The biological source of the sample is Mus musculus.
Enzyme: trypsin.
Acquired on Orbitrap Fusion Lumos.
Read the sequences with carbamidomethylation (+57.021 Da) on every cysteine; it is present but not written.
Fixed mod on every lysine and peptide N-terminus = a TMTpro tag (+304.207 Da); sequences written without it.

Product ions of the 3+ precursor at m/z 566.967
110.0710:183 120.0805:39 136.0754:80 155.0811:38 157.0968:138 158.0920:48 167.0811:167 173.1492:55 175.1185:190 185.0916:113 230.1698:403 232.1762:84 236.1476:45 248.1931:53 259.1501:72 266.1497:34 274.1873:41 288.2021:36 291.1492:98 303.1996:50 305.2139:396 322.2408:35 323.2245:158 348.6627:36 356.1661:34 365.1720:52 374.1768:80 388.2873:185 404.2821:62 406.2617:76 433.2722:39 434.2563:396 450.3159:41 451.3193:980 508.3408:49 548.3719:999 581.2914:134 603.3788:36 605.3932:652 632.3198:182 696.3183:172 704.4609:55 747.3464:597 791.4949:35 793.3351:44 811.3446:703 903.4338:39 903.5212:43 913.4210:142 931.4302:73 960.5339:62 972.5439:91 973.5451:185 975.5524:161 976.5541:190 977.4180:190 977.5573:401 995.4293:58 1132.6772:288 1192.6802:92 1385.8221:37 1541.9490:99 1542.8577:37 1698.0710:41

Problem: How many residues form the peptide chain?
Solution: 10 residues in total.

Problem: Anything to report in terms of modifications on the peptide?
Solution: Yes: oxidation on M2.

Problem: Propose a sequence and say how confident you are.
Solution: EM(+15.99)DDPSVGPK
Assignment confidence: 99%
Lower-ranked matches: none close

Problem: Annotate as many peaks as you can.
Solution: y1+ = 451.3193, y2+ = 548.3719, y3+ = 605.3932, y3++ = 303.1996, y4+ = 704.4609, y5+ = 791.4949, b1+ = 434.2563, b2+ = 581.2914, b3+ = 696.3183, b4+ = 811.3446, b6+ = 995.4293, b3-CH4SO+ = 632.3198, b4-CH4SO+ = 747.3464, b4-H2O+ = 793.3351, b6-CH4SO+ = 931.4302, b6-H2O+ = 977.4180, a1+ = 406.2617, int GP = 155.0811, int VG = 157.0968, int PS-H2O = 167.0811, int PS = 185.0916, tag ion = 305.2139

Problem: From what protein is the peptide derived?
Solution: Splicing factor 3B subunit 2 (Sf3b2, Q3UJB0), residues 242 to 251.

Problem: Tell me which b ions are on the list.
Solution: b1, b2, b3, b4 and b6.

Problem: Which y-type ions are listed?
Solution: y1, y2, y3, y4 and y5.

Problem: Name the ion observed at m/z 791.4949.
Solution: Peak at m/z 791.4949, assigned y5+: the last 5 residues (SVGPK), charge 1+.